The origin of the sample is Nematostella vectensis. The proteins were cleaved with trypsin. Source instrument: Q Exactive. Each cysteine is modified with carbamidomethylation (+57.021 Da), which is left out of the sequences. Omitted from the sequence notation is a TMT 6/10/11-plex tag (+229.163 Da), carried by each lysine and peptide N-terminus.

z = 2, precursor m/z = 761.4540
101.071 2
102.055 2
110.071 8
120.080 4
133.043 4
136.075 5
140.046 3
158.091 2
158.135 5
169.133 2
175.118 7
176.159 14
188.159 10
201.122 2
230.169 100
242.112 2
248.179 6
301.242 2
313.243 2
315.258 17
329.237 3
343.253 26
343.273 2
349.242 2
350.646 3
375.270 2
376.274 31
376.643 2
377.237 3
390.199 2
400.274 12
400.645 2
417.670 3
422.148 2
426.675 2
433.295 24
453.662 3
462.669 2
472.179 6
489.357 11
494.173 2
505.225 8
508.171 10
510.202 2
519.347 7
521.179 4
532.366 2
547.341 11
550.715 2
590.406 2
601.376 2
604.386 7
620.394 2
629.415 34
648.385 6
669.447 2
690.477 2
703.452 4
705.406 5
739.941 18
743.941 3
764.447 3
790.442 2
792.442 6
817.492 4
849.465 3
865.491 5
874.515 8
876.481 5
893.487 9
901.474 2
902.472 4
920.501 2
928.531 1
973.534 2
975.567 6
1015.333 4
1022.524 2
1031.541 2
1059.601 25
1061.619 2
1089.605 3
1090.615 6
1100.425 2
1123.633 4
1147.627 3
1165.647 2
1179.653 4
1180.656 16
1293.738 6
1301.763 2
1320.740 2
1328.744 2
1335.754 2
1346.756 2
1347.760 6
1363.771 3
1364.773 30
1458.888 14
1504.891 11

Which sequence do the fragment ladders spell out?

Given a precursor m/z of 761.4540 and a charge of 2+, the neutral mass equals 1520.893 Da.

y series, reading in from the C-terminus, initial value water plus a proton (19.018):
y1 376.274: +357.256 = K(+229.16)
y2 433.295: +57.021 = G
y3 532.366: +99.071 = V
y4 629.415: +97.049 = P
y6 817.492: +188.077 = tentatively G + M, or S + T, order unknown
y7 874.515: +57.023 = G
y8 975.567: +101.052 = T
y10 1179.653: +204.086 = tentatively F + G, order unknown
From the final y ion to the full peptide (MH+): 342.25 = L/I with the terminal +229.16

From the N-terminus, the b series, with one proton (1.007) as its origin:
b1 343.253: +342.246 = L/I with the terminal +229.16
b2 400.274: +57.021 = G
b3 547.341: +147.067 = F
b4 648.385: +101.044 = T
b5 705.406: +57.021 = G
b6 792.442: +87.036 = S
b7 893.487: +101.045 = T
b9 1089.605: +196.118 = tentatively P + V, order unknown
The gap from the last b ion to the whole peptide (MH+, less water) is 414.29, which corresponds to tentatively G + K(+229.16), order unknown

LGFTGSTPVGK is the matched peptide, and its calculated mass is 1520.897 Da. Caveat: nothing in these steps tells L from I.

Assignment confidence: firm
Peaks accounted for: immonium F = 120.08, intact tag = 230.17, a1 = 315.26, b1 = 343.25, y1 = 376.27, b2 = 400.27, y2 = 433.30, a3 = 519.35, y3 = 532.37, b3 = 547.34, a4 = 620.39, y4 = 629.42, b4 = 648.39, b5 = 705.41, a6 = 764.45, b6 = 792.44, y6 = 817.49, a7 = 865.49, y7 = 874.52, b7 = 893.49, y8 = 975.57, a9 = 1061.62, b9 = 1089.61, y10 = 1179.65